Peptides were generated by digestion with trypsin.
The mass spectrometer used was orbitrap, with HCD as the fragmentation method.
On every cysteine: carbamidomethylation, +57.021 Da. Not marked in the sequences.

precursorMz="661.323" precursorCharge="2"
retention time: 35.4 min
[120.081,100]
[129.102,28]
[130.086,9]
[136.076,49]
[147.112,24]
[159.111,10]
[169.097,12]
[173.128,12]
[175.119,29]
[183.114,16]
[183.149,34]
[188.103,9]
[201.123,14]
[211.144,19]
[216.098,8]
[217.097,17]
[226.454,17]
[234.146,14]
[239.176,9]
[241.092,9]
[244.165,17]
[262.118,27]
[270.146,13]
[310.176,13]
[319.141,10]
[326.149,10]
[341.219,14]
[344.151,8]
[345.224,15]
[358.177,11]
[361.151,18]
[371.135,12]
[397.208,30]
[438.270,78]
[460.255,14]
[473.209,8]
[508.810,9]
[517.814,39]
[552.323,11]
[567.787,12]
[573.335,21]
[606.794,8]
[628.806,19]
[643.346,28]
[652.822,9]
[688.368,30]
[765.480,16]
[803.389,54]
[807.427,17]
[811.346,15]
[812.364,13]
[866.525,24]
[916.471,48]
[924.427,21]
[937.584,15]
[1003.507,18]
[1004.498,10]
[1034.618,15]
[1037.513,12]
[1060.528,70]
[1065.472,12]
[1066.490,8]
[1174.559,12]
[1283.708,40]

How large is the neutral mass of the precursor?
From (m/z − 1.00728) × 2 we get 1320.631 Da.

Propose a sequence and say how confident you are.
FNGSLDDLDAVR (prob. 99%)

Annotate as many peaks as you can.
120.08: imm(F); 175.12: y_1; 262.12: b_2; 319.14: b_3; 345.22: y_3; 460.26: y_4; 573.34: y_5; 688.37: y_6; 803.39: y_7; 916.47: y_8; 1003.51: y_9; 1060.53: y_10; 1174.56: y_11